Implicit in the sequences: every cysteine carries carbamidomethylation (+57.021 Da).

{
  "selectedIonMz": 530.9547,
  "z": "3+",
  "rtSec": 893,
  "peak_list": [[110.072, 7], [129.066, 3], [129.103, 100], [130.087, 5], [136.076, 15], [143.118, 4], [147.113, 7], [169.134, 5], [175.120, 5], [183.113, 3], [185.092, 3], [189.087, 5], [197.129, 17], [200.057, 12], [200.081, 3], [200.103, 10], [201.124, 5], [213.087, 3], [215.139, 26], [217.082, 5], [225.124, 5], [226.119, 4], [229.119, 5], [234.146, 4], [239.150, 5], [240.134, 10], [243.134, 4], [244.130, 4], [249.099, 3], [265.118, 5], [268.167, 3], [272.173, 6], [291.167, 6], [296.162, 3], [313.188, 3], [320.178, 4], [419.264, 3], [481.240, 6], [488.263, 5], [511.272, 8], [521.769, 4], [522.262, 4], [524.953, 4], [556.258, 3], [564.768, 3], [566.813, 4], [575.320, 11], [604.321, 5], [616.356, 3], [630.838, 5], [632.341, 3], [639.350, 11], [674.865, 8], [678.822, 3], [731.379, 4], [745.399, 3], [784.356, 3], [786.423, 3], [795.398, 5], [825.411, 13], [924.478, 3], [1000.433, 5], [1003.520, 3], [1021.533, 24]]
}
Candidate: ELAQKPVGEGYKGSK
Confidence: almost certain, 99%
Mods: none; Elemental formula: C70H115N19O23; Monoisotopic mass: 1589.8413 Da; Explained intensity: 58%; Backbone bonds with an ion: 10 of 14; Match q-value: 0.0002; Precursor neutral mass: 1589.842 Da; Order taken from the database: E1-L2, A3-Q4, G8-E9, G10-Y11
Labelled peaks: 129.103 -> y_1-H2O | 130.087 -> y_1-NH3 | 136.076 -> imm(Y) | 147.113 -> y_1 | 215.139 -> a_2 | 225.124 -> b_2-H2O | 234.146 -> y_2 | 243.134 -> b_2 | 291.167 -> y_3 | 296.162 -> b_3-H2O | 313.188 -> int LAQ | 320.178 -> y_6^2+ | 419.264 -> y_4 | 511.272 -> y_10^2+ | 524.953 -> precursor-H2O^3+ | 566.813 -> y_11-NH3^2+ | 575.320 -> y_11^2+ | 630.838 -> y_12-NH3^2+ | 639.350 -> y_6 | 674.865 -> y_13^2+ | 825.411 -> y_8 | 924.478 -> y_9 | 1003.520 -> y_10-H2O | 1021.533 -> y_10

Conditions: The sample analysed here came from Tenebrio molitor. The protease used was trypsin. Fragmentation was carried out by HCD, with Q Exactive HF as the instrument.